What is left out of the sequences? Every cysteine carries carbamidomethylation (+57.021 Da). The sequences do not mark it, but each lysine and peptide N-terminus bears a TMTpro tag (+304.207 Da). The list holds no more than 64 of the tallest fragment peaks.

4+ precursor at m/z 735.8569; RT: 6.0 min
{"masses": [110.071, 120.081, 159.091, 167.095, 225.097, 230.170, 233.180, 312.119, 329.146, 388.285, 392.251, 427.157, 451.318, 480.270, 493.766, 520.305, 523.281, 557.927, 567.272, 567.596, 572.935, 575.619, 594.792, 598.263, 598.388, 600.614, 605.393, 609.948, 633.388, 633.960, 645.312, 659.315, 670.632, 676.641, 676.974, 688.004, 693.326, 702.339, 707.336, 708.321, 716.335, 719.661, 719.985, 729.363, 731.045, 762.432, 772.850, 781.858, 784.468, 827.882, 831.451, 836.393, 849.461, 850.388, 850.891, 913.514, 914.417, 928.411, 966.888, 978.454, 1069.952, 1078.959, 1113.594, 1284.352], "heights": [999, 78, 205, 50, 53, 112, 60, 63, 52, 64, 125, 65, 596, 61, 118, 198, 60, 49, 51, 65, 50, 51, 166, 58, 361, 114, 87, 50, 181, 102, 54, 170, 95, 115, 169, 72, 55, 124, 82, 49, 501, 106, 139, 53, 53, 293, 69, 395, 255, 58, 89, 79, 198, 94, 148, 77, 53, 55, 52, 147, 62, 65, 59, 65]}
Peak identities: {"451.318": "y1 +K", "598.388": "y2 +F", "784.468": "y3 +W", "913.514": "y4 +E", "1113.594": "y6 +AE", "392.251": "b1 +S", "520.305": "b2 +Q", "633.388": "b3 +L", "762.432": "b4 +E", "849.461": "b5 +S", "493.766": "b6++ +H", "594.792": "b8++ +SD", "659.315": "b9++ +Q[Deamidated]", "716.335": "b10++ +N", "781.858": "b11++ +M", "850.388": "b12++ +H", "914.417": "b13++ +Q", "609.948": "b13+++", "676.641": "b15+++ +AE", "719.661": "b16+++ +E", "831.451": "b5-H2O", "707.336": "b10-H2O++", "772.850": "b11-H2O++", "605.393": "a3", "225.097": "int. SH", "329.146": "int. QAE", "427.157": "int. SHSD", "110.071": "imm(H)", "120.081": "imm(F)", "159.091": "imm(W)", "676.974": "b15+++ isotope", "850.891": "b12++ isotope"}
Possible sequences:
1. SQLESHSDQ[Deamidated]NMHQAEEWFK | medium, 75%
2. SQLESHSDQN[Deamidated]MHQAEEWFK | very low, 25%
The site of the modification is ambiguous.
Organism: Homo sapiens
Measured neutral mass: 2939.398 Da

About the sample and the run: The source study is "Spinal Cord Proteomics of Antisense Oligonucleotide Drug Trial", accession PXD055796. Sampled organism(s): Homo sapiens. Recorded for this sample: run type: fraction series; material: spinal cord tissue; extract: high-pH reversed-phase peptide fraction; fraction: 55. Digestion was done with trypsin. Instrument: Orbitrap Astral, HCD.